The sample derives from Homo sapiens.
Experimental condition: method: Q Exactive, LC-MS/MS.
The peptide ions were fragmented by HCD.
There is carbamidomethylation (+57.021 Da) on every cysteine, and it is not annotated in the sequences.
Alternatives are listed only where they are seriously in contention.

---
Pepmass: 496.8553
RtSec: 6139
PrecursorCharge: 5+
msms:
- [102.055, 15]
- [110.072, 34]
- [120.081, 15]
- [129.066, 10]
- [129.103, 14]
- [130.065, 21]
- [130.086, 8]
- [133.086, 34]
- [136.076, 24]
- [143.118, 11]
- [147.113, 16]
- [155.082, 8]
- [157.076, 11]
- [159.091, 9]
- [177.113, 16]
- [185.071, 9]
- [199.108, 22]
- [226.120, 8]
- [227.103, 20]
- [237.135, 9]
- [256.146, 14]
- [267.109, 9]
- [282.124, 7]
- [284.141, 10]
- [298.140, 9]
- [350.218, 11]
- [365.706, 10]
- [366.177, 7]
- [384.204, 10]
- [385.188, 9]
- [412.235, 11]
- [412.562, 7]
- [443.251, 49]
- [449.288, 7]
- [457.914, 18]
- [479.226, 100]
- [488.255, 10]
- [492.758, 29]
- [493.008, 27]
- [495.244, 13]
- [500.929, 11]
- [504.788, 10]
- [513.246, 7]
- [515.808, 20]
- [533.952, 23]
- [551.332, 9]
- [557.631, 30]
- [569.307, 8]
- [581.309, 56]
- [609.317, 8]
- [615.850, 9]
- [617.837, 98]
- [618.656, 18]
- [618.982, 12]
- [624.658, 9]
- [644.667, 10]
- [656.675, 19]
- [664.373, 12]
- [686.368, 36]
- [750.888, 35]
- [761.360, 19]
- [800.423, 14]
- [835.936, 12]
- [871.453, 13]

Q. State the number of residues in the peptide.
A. 22 amino acid residues.

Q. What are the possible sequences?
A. {"AGPWTPEAAVEHPEAVRQLHRE": "99%"}

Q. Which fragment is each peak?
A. imm(E) at 102.055, imm(H) at 110.072, b2 at 129.066, imm(W) at 159.091, b3 at 226.120, int(PEA) at 298.140, int(VEH) at 366.177, int(PWT) at 385.188, y11+++ at 457.914, y12+++ at 500.929, y8++ at 504.788, b5 at 513.246, y13+++ at 533.952, y14+++ at 557.631, y9++ at 569.307, y15+++ at 581.309, y10++ at 617.837, y17+++ at 656.675, y11++ at 686.368, y12++ at 750.888, y13++ at 800.423, y14++ at 835.936, y15++ at 871.453

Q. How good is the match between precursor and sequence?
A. Error +1.8 ppm vs. calculated m/z 496.8544.

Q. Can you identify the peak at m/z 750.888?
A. The peak at m/z 750.888 comes from y12++, that is, the last 12 residues (EHPEAVRQLHRE), charge 2+.

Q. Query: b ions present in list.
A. b2, b3 and b5.

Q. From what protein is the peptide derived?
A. Betaine--homocysteine S-methyltransferase 1 (BHMT, Q93088), residues 41 to 62.